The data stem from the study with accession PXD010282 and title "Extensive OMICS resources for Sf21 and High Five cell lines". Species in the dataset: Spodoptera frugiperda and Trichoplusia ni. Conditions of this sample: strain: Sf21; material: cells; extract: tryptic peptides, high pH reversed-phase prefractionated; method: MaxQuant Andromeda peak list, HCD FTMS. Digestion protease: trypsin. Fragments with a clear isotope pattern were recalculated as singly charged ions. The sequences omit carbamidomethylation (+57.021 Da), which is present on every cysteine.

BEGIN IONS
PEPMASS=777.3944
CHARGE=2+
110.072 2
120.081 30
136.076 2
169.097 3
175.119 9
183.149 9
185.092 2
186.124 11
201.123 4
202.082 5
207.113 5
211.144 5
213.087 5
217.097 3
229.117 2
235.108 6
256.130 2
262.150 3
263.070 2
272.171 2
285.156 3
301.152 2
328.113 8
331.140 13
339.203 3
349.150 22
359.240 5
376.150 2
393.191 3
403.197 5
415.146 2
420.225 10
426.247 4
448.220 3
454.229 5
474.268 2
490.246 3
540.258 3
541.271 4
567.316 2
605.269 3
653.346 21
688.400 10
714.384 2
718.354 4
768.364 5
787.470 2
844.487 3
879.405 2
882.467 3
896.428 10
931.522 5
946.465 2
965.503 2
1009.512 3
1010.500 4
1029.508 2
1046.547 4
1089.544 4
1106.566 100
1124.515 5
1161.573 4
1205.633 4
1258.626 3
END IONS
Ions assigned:
  175.119 y1
  262.150 y2
  393.191 y3
  540.258 y4
  653.346 y5
  768.364 y6
  896.428 y7
  1009.512 y8
  1106.566 y9
  1205.633 y10
  235.108 b2
  349.150 b3
  448.220 b4
  879.405 y7-NH3
  1089.544 y9-NH3
  217.097 b2-H2O
  331.140 b3-H2O
  207.113 a2
  420.225 a4
  183.149 int PI-CO
  201.123 int DL-CO
  202.082 int SN
  211.144 int PI
  229.117 int DL
  301.152 int SNV
  339.203 int PIQ
  454.229 int PIQD
  567.316 int PIQDL
  714.384 int PIQDLF
  120.081 Imm-F
Peptide: FSNVPIQDLFMSR (99%)
Modifications: none | Explained intensity: 70% | Bonds covered: 11 of 12 | Taxon: Spodoptera frugiperda | Observed mass: 1552.774 Da